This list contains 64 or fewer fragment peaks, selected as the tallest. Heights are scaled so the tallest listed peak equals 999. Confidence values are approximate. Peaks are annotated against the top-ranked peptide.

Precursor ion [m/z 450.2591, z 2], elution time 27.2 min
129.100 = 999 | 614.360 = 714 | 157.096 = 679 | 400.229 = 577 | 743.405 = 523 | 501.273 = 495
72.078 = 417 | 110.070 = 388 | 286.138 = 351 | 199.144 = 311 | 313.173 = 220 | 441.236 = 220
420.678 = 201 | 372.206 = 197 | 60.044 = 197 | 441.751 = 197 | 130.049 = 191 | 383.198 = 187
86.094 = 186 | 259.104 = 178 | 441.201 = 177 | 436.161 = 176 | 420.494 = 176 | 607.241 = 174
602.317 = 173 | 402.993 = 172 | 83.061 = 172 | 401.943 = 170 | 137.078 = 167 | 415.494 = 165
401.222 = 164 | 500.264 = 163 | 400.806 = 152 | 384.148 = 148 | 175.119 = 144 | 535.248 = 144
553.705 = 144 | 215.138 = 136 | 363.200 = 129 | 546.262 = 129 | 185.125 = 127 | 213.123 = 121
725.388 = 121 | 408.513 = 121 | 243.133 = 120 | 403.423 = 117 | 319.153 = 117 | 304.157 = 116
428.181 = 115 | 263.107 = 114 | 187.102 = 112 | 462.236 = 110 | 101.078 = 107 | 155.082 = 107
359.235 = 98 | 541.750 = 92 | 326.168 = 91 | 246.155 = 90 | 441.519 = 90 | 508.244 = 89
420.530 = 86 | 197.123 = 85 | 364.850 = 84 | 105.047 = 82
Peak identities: 129.100 = a2; 614.360 = y5; 157.096 = b2; 400.229 = y3; 743.405 = y6; 501.273 = y4; 72.078 = imm V; 286.138 = b3; 441.236 = ELTP internal; 372.206 = y6^2+; 383.198 = y3-17; 86.094 = imm L/I; 500.264 = b5; 175.119 = y1; 215.138 = LT internal; 363.200 = y6-18^2+; 725.388 = b7; 243.133 = EL internal
What it could be:
#1 GVELTPQR [90%]
PTMs: none; Formula: C38H66N12O13; Calculated mass: 898.4872 Da; Error: +18.2 ppm; Bonds covered: 5 of 7; Organism: Haloferax mediterranei

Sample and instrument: The sample analysed here came from Haloferax mediterranei ATCC 33500. Experimental condition: strain: R-4 (ATCC 33500); material: membrane fraction (detergent micelles); genotype: wild type; treatment: anaerobic with 50 mM nitrate (denitrifying); time: 6 days anaerobic incubation; medium: 20% salt water with 0.5% yeast extract; extract: Triton X-100 solubilised membrane proteins; method: reversed-phase peptide LC, positive ESI QTOF, Auto MS/MS. Digestion: trypsin. For these spectra the fragmentation method was CID.